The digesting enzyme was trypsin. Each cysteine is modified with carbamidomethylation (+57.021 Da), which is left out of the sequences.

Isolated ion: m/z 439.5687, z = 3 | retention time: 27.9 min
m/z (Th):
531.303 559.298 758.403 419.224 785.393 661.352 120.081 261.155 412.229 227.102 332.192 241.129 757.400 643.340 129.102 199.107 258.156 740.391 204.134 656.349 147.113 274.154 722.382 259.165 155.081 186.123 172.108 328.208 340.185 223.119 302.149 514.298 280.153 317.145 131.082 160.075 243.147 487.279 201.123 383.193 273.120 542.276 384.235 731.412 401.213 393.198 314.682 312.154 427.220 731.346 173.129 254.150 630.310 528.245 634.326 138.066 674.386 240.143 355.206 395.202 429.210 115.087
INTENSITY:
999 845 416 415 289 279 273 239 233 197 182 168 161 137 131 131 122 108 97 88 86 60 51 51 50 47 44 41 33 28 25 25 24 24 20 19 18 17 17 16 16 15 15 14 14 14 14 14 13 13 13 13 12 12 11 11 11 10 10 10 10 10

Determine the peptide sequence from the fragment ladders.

Precursor: m/z 439.5687; charge: 3+; neutral mass: 1315.684 Da.

y ladder, starting at 19.018 for water plus a proton, read from the C-terminus:
y1 147.113: +128.095 = K
y2 204.134: +57.021 = G
y3 261.155: +57.021 = G
y4 332.192: +71.037 = A
y5 419.224: +87.032 = S
y7 661.352: +242.128 = possibly E + L/I, or K + N
y8 758.403: +97.051 = P
Delta mass, final y ion to intact peptide (MH+): 558.29 = a gap (residues unknown)

The b series is read from the N-terminus and starts from a proton (1.007):
b2 258.156: +257.149 = possibly E + K, or R + T
b3 355.206: +97.050 = P
b4 412.229: +57.023 = G
b5 559.298: +147.069 = F
b6 656.349: +97.051 = P
b7 785.393: +129.044 = E

The complement of y 419.224 lies 113.08 from b 785.393: L/I

Sequence with mass gaps: [257.149]PGFPELSAGGK. Read L as L or I.

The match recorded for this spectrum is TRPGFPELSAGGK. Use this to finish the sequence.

TR accounts for the 257.149 gap (calc. 257.149).
Peptide mass: 1315.688 Da (calculated).

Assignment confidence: 0.99
Fragment assignments: 147.113 -> y1 | 204.134 -> y2 | 261.155 -> y3 | 131.082 -> y3++ | 332.192 -> y4 | 419.224 -> y5 | 661.352 -> y7 | 758.403 -> y8 | 258.156 -> b2 | 355.206 -> b3 | 412.229 -> b4 | 559.298 -> b5 | 280.153 -> b5++ | 656.349 -> b6 | 785.393 -> b7 | 393.198 -> b7++ | 129.102 -> y1-H2O | 186.123 -> y2-H2O | 243.147 -> y3-H2O | 401.213 -> y5-H2O | 514.298 -> y6-H2O | 643.340 -> y7-H2O | 740.391 -> y8-H2O | 240.143 -> b2-H2O | 241.129 -> b2-NH3 | 395.202 -> b4-NH3 | 542.276 -> b5-NH3 | 384.235 -> a4 | 531.303 -> a5 | 757.400 -> a7 | 155.081 -> int(PG) | 173.129 -> int(LS-CO) | 199.107 -> int(PE-CO) | 201.123 -> int(LS) | 227.102 -> int(PE) | 273.120 -> int(SAGG) | 302.149 -> int(PGF) | 340.185 -> int(PEL) | 427.220 -> int(PELS) | 528.245 -> int(PGFPE) | 120.081 -> Imm-F